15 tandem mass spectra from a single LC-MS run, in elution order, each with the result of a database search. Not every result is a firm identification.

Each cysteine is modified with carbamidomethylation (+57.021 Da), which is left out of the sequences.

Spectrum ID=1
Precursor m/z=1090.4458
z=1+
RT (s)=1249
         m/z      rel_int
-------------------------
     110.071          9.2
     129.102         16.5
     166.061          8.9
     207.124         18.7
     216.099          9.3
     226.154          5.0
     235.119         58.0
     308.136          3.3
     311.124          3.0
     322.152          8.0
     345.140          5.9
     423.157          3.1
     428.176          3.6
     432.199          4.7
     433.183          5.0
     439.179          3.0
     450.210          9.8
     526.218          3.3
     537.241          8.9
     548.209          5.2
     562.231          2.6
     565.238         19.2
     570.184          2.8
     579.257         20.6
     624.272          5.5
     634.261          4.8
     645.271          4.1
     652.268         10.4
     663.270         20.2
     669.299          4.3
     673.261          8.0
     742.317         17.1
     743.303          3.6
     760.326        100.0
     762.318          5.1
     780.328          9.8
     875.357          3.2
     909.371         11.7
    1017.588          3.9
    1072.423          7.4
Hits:
1) NTDPHSQEY [0.99]
Modified residues: none
Cleavages seen: 7 of 8
Assignments:
| m/z | ion |
|---|---|
| 110.071 | immonium H |
| 207.124 | internal PH-CO |
| 216.099 | b2 |
| 235.119 | internal PH |
| 311.124 | y2 |
| 322.152 | internal PHS |
| 345.140 | internal SQE |
| 428.176 | b4 |
| 439.179 | y3 |
| 450.210 | internal PHSQ |
| 526.218 | y4 |
| 537.241 | a5 |
| 548.209 | b5-NH3 |
| 565.238 | b5 |
| 624.272 | a6 |
| 634.261 | b6-H2O |
| 645.271 | y5-H2O |
| 652.268 | b6 |
| 663.270 | y5 |
| 742.317 | y6-H2O |
| 743.303 | y6-NH3 |
| 760.326 | y6 |
| 762.318 | b7-H2O |
| 780.328 | b7 |
| 875.357 | y7 |
| 909.371 | b8 |
| 1072.423 | parent-H2O |

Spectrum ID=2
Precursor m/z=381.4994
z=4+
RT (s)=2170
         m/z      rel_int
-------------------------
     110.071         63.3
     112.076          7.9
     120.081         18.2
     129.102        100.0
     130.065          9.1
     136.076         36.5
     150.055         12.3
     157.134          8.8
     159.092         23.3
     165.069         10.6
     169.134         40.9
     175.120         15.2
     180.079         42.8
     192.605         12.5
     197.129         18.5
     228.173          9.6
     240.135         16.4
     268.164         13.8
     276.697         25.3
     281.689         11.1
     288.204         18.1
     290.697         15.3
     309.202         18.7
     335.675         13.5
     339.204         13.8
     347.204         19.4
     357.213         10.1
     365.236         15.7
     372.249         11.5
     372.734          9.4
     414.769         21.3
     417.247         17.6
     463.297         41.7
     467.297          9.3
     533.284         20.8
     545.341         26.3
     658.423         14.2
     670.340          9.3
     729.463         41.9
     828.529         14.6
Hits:
1) EKVKIPVAIKELR [0.99]
Modified residues: none
Cleavages seen: 9 of 12
Species: Homo sapiens
Assignments:
| m/z | ion |
|---|---|
| 175.120 | y1 |
| 240.135 | b2-H2O |
| 268.164 | internal PVA |
| 288.204 | y2 |
| 290.697 | b5-H2O²⁺ |
| 309.202 | y8³⁺ |
| 339.204 | b3-H2O |
| 357.213 | b3 |
| 365.236 | y6²⁺ |
| 414.769 | y7²⁺ |
| 417.247 | y3 |
| 463.297 | y8²⁺ |
| 467.297 | b4-H2O |
| 545.341 | y4 |
| 658.423 | y5 |
| 729.463 | y6 |
| 828.529 | y7 |

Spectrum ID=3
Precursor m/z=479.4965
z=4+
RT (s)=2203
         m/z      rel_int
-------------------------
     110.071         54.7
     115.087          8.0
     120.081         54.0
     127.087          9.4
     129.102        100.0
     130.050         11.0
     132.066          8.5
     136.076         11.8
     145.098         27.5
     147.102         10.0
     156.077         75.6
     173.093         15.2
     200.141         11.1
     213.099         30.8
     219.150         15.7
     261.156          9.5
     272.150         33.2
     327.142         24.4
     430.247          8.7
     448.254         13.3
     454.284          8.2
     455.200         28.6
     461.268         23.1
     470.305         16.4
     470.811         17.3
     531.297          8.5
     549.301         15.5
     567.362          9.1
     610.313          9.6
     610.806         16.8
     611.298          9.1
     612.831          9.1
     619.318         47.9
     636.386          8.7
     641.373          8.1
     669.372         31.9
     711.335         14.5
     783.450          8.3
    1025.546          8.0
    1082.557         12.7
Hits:
1) TAKFTEPSRILSEGANGH [0.90]
Modified residues: none
Cleavages seen: 8 of 17
Species: Homo sapiens
Assignments:
| m/z | ion |
|---|---|
| 110.071 | immonium H |
| 120.081 | immonium F |
| 145.098 | a2 |
| 156.077 | y1 |
| 173.093 | b2 |
| 200.141 | internal AK |
| 213.099 | y2 |
| 327.142 | y3 |
| 430.247 | b4-H2O |
| 448.254 | b4 |
| 455.200 | y5 |
| 470.305 | internal SRIL |
| 531.297 | b5-H2O |
| 549.301 | b5 |
| 567.362 | internal PSRIL |
| 610.313 | y12-H2O²⁺ |
| 610.806 | y12-NH3²⁺ |
| 619.318 | y12²⁺ |

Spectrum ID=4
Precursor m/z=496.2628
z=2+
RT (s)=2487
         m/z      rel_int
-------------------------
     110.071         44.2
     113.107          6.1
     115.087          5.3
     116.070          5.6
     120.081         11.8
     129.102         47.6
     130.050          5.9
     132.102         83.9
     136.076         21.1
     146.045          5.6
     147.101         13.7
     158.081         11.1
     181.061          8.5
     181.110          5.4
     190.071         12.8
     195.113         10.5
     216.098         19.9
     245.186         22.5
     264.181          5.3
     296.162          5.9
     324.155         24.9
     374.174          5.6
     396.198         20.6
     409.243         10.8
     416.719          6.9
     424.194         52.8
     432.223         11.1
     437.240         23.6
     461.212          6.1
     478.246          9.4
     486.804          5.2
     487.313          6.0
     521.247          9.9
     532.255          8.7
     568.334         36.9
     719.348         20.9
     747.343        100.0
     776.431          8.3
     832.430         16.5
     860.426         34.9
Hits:
1) SQAHPPELL [0.99]
Modified residues: none
Cleavages seen: 5 of 8
Species: Homo sapiens
Assignments:
| m/z | ion |
|---|---|
| 110.071 | immonium H |
| 132.102 | y1 |
| 195.113 | internal PP |
| 216.098 | b2 |
| 245.186 | y2 |
| 324.155 | internal PPE |
| 374.174 | b7²⁺ |
| 396.198 | a4 |
| 424.194 | b4 |
| 437.240 | internal PPEL |
| 461.212 | internal HPPE |
| 521.247 | b5 |
| 568.334 | y5 |
| 719.348 | a7 |
| 747.343 | b7 |
| 776.431 | y7 |
| 832.430 | a8 |
| 860.426 | b8 |

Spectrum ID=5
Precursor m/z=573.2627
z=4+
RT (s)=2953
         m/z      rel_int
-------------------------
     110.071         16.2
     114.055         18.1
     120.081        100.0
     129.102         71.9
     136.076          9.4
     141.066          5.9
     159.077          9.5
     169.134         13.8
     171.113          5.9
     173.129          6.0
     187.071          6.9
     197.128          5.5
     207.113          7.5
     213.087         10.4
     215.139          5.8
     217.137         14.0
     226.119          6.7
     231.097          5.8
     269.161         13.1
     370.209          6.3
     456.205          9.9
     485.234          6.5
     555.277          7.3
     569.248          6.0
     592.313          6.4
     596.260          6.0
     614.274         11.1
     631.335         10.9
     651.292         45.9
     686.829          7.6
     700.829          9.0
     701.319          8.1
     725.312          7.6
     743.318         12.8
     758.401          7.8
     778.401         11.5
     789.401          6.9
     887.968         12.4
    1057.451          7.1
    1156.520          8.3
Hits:
1) LMGGKRDPEDSDVFEEDTHL [0.90]
Modified residues: none
Cleavages seen: 9 of 19
Species: Homo sapiens
Assignments:
| m/z | ion |
|---|---|
| 110.071 | immonium H |
| 120.081 | immonium F |
| 213.087 | internal DP |
| 217.137 | a2 |
| 269.161 | y2 |
| 370.209 | y3 |
| 485.234 | y4 |
| 596.260 | y10²⁺ |
| 614.274 | y5 |
| 651.292 | b12²⁺ |
| 700.829 | b13²⁺ |
| 725.312 | y6-H2O |
| 743.318 | y6 |
| 758.401 | b7 |

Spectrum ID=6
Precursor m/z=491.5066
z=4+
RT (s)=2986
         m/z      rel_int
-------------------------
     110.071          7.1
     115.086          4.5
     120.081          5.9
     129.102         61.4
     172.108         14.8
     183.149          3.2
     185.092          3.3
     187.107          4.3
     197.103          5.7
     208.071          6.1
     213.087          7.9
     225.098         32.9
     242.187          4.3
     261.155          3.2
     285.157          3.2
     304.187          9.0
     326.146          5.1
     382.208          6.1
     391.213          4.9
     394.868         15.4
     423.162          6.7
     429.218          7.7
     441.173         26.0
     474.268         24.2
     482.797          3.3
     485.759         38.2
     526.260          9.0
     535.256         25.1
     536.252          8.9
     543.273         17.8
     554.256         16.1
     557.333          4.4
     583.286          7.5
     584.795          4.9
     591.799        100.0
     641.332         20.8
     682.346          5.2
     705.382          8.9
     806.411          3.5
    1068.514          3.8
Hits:
1) SHTDIKVPDFSEYRRL [0.99]
Modified residues: none
Cleavages seen: 9 of 15
Assignments:
| m/z | ion |
|---|---|
| 110.071 | immonium H |
| 120.081 | immonium F |
| 185.092 | internal PD-CO |
| 197.103 | a2 |
| 213.087 | internal PD |
| 225.098 | b2 |
| 242.187 | internal IK |
| 304.187 | y4²⁺ |
| 326.146 | b3 |
| 382.208 | b7-H2O²⁺ |
| 391.213 | b7²⁺ |
| 394.868 | y9³⁺ |
| 423.162 | b4-H2O |
| 441.173 | b4 |
| 485.759 | y7²⁺ |
| 526.260 | a5 |
| 536.252 | b5-H2O |
| 543.273 | y8²⁺ |
| 554.256 | b5 |
| 583.286 | y9-NH3²⁺ |
| 591.799 | y9²⁺ |
| 641.332 | y10²⁺ |
| 682.346 | b6 |
| 705.382 | y11²⁺ |
| 806.411 | y6-NH3 |
| 1068.514 | y8-NH3 |

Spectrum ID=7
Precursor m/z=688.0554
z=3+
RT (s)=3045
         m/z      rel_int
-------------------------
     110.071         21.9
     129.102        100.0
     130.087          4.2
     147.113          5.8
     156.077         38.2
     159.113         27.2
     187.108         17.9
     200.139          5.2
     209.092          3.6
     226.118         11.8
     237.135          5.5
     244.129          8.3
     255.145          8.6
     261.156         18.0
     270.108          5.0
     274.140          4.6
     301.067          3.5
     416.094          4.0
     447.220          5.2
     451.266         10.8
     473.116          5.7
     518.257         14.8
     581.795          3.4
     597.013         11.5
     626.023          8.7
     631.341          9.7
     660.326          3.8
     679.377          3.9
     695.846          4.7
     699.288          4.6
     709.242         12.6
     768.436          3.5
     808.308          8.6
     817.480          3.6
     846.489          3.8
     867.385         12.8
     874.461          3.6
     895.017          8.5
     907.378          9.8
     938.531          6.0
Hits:
1) SVSPGGVKLEISTKEVPVVH [0.90]
Modified residues: none
Cleavages seen: 7 of 19
Species: Homo sapiens
Assignments:
| m/z | ion |
|---|---|
| 110.071 | immonium H |
| 156.077 | y1 |
| 159.113 | a2 |
| 187.108 | b2 |
| 237.135 | y2-H2O |
| 255.145 | y2 |
| 274.140 | b3 |
| 451.266 | y4 |
| 597.013 | y17³⁺ |
| 626.023 | y18³⁺ |
| 679.377 | y6 |
| 846.489 | y16²⁺ |
| 895.017 | y17²⁺ |
| 938.531 | y18²⁺ |

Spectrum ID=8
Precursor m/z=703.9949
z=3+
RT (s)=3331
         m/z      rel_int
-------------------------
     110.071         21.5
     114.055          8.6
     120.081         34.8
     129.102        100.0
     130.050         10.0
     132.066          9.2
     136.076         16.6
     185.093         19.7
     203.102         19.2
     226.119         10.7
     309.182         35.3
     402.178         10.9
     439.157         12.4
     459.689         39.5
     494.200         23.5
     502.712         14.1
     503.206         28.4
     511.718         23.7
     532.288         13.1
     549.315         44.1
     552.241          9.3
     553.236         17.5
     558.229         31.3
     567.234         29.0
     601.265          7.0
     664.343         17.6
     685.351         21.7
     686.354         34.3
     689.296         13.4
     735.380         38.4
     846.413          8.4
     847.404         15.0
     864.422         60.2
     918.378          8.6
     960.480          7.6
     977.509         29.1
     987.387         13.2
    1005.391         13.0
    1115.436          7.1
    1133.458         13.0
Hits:
1) (+42.01)-SGDHLHNDSQIEADFRLN [0.99]
Modified residues: acetylation on the N-terminus
Cleavages seen: 12 of 17
Species: Homo sapiens
Assignments:
| m/z | ion |
|---|---|
| 110.071 | immonium H |
| 120.081 | immonium F |
| 130.050 | b1 |
| 402.178 | b7²⁺ |
| 439.157 | b4 |
| 459.689 | b8²⁺ |
| 494.200 | b9-H2O²⁺ |
| 503.206 | b9²⁺ |
| 532.288 | y4-NH3 |
| 549.315 | y4 |
| 552.241 | b5 |
| 558.229 | b10-H2O²⁺ |
| 567.234 | b10²⁺ |
| 664.343 | y5 |
| 689.296 | b6 |
| 735.380 | y6 |
| 846.413 | y7-H2O |
| 847.404 | y7-NH3 |
| 864.422 | y7 |
| 918.378 | b8 |
| 960.480 | y8-NH3 |
| 977.509 | y8 |
| 987.387 | b9-H2O |
| 1133.458 | b10 |

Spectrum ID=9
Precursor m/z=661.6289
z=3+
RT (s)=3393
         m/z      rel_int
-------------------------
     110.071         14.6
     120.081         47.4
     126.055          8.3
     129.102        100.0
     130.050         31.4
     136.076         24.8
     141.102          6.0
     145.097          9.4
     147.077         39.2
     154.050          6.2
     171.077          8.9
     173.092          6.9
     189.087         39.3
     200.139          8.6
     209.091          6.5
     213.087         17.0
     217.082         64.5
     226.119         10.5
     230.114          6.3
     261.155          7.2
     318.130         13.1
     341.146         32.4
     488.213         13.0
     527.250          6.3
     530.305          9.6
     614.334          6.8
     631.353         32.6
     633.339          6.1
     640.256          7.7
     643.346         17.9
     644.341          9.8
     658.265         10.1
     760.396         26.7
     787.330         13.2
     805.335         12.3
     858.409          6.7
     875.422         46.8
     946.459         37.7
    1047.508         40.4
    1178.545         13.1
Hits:
1) SETPDQFMTADETRNLQ [0.99]
Modified residues: none
Cleavages seen: 11 of 16
Species: Homo sapiens
Assignments:
| m/z | ion |
|---|---|
| 120.081 | immonium F |
| 130.050 | y1-NH3 |
| 145.097 | internal TA-CO |
| 147.077 | y1 |
| 173.092 | internal TA |
| 189.087 | a2 |
| 213.087 | internal PD |
| 217.082 | b2 |
| 318.130 | b3 |
| 341.146 | internal PDQ |
| 488.213 | internal PDQF |
| 530.305 | y4 |
| 631.353 | y5 |
| 640.256 | b6-H2O |
| 658.265 | b6 |
| 760.396 | y6 |
| 787.330 | b7-H2O |
| 805.335 | b7 |
| 875.422 | y7 |
| 946.459 | y8 |
| 1047.508 | y9 |
| 1178.545 | y10 |

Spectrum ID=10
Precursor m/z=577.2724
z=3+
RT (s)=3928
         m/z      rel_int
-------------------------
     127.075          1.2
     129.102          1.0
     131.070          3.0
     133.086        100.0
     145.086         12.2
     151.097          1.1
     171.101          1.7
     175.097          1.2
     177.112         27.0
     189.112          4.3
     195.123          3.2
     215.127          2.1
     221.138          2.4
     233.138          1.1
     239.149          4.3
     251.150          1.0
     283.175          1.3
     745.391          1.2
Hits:
1) DDHLFEIDPSSGEIR [0.60]
Assignments:
| m/z | ion |
|---|---|
| 745.391 | y7 |

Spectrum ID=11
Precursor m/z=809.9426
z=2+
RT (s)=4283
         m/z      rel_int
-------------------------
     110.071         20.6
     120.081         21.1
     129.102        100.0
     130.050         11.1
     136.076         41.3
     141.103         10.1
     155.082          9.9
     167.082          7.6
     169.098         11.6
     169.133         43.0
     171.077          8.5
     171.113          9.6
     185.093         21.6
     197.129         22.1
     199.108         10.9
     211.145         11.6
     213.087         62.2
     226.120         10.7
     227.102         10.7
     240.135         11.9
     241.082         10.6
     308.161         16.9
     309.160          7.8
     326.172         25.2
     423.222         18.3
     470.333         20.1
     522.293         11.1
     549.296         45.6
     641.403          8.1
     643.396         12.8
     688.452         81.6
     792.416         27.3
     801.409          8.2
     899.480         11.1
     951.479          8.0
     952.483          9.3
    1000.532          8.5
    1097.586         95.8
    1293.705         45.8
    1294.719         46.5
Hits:
1) DPLPVPTEEGNPLLK [0.99]
Modified residues: none
Cleavages seen: 8 of 14
Species: Homo sapiens
Assignments:
| m/z | ion |
|---|---|
| 129.102 | y1-H2O |
| 169.133 | internal PV-CO |
| 171.113 | internal PT-CO |
| 185.093 | a2 |
| 197.129 | internal PV |
| 199.108 | internal PT |
| 211.145 | internal PL |
| 213.087 | b2 |
| 308.161 | b3-H2O |
| 326.172 | b3 |
| 423.222 | b4 |
| 470.333 | y4 |
| 522.293 | b5 |
| 549.296 | y10²⁺ |
| 641.403 | y6 |
| 899.480 | y8 |
| 1000.532 | y9 |
| 1097.586 | y10 |
| 1293.705 | y12 |
| 1294.719 | y12 isotope |

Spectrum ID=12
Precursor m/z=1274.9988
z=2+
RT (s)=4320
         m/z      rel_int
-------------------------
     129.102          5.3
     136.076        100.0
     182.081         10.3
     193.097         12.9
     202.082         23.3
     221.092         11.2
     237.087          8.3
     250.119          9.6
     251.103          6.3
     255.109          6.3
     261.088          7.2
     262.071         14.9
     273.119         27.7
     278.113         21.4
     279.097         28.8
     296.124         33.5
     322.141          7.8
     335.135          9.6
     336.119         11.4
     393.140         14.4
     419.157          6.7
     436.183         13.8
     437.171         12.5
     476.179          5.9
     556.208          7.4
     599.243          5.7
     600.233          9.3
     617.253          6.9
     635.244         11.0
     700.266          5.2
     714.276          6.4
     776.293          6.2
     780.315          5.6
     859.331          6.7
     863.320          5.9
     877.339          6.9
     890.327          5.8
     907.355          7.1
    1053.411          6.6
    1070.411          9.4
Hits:
1) NSAYGGDQNYSGYGGYDYTGYNY [0.90]
Modified residues: none
Cleavages seen: 9 of 22
Species: Homo sapiens
Assignments:
| m/z | ion |
|---|---|
| 136.076 | immonium Y |
| 182.081 | y1 |
| 193.097 | internal YG-CO |
| 202.082 | b2 |
| 221.092 | internal YG |
| 251.103 | internal YS |
| 255.109 | b3-H2O |
| 273.119 | b3 |
| 278.113 | y2-H2O |
| 279.097 | y2-NH3 |
| 296.124 | y2 |
| 322.141 | internal SAY |
| 335.135 | internal GYN |
| 336.119 | internal GYD |
| 393.140 | internal YGGD |
| 419.157 | b4-NH3 |
| 436.183 | b4 |
| 476.179 | b5-NH3 |
| 599.243 | y5-H2O |
| 600.233 | y5-NH3 |
| 617.253 | y5 |
| 780.315 | y6 |
| 877.339 | y7-H2O |
| 890.327 | b9-NH3 |
| 907.355 | b9 |
| 1070.411 | b10 |

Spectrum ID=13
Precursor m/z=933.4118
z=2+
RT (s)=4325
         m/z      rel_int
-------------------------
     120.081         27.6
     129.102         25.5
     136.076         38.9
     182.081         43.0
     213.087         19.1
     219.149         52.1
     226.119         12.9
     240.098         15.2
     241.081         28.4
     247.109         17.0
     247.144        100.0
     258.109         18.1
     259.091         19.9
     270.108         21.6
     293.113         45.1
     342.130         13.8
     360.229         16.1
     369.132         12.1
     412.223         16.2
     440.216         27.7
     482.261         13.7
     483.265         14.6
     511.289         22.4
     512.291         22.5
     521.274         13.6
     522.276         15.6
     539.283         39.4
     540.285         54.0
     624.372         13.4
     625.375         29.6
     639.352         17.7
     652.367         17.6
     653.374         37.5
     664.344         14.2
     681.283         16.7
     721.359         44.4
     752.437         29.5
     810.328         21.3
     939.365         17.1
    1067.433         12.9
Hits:
1) FVIPDEGGPQEEQEEY [0.60]
Assignments:
| m/z | ion |
|---|---|
| 120.081 | immonium F |
| 136.076 | immonium Y |
| 182.081 | y1 |
| 219.149 | a2 |
| 247.144 | b2 |
| 293.113 | y2-H2O |
| 342.130 | internal PDE |
| 360.229 | b3 |

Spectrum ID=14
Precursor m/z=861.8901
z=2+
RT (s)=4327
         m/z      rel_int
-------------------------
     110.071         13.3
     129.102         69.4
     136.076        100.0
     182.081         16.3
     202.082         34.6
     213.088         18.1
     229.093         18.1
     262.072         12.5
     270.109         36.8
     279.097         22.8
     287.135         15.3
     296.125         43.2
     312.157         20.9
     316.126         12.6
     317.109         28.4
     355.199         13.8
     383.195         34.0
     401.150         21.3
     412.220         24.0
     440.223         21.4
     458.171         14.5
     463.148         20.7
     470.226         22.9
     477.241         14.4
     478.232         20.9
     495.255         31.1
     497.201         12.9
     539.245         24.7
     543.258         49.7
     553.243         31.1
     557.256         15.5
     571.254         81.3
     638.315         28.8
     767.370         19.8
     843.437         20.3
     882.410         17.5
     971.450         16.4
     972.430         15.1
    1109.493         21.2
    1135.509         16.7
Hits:
1) MGPDGLPVDASSVSNNY [0.99]
Modified residues: none
Cleavages seen: 8 of 16
Species: Homo sapiens
Assignments:
| m/z | ion |
|---|---|
| 136.076 | immonium Y |
| 182.081 | y1 |
| 270.109 | internal GPD |
| 279.097 | y2-NH3 |
| 296.125 | y2 |
| 312.157 | internal PVD |
| 316.126 | internal SNN |
| 383.195 | internal PDGL |
| 401.150 | b4 |
| 458.171 | b5 |
| 470.226 | internal PVDAS |
| 497.201 | y4 |
| 543.258 | a6 |
| 553.243 | b6-H2O |
| 557.256 | internal PVDASS |
| 571.254 | b6 |
| 767.370 | b8 |
| 882.410 | b9 |
| 1109.493 | b12-H2O |

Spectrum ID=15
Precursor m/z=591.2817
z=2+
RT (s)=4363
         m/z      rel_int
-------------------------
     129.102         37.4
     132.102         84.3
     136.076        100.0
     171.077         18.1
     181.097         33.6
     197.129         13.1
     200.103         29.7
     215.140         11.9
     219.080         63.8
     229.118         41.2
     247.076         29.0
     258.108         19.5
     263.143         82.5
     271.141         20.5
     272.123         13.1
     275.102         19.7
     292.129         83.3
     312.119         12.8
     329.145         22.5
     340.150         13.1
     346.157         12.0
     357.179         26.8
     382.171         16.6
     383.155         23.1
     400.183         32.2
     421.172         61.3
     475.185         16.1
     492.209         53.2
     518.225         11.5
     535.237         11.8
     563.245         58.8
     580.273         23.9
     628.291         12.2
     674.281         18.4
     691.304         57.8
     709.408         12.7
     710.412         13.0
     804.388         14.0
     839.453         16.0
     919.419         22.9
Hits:
1) YQEAAQLDML [0.99]
Modified residues: none
Cleavages seen: 8 of 9
Species: Homo sapiens
Assignments:
| m/z | ion |
|---|---|
| 132.102 | y1 |
| 136.076 | immonium Y |
| 200.103 | internal AQ |
| 219.080 | internal DM-CO |
| 229.118 | internal LD |
| 247.076 | internal DM |
| 258.108 | internal QE |
| 263.143 | y2 |
| 271.141 | internal AAQ |
| 272.123 | internal EAA |
| 275.102 | b2-NH3 |
| 292.129 | b2 |
| 329.145 | internal QEA |
| 357.179 | internal QLD |
| 400.183 | internal QEAA |
| 421.172 | b3 |
| 475.185 | b4-NH3 |
| 492.209 | b4 |
| 563.245 | b5 |
| 674.281 | b6-NH3 |
| 691.304 | b6 |
| 804.388 | b7 |
| 919.419 | b8 |

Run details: Material from Homo sapiens was analysed. Sample conditions: strain: BT245; material: cells; genotype: H3K27M knockout (mutant H3F3A allele disrupted); health: diffuse midline glioma, H3K27-altered; treatment: untreated; medium: tumour stem medium; extract: HLA class I immunoprecipitation (W6/32). Digestion enzyme: none used. For these measurements the instrument was Orbitrap Exploris 480 and fragmentation was done by HCD.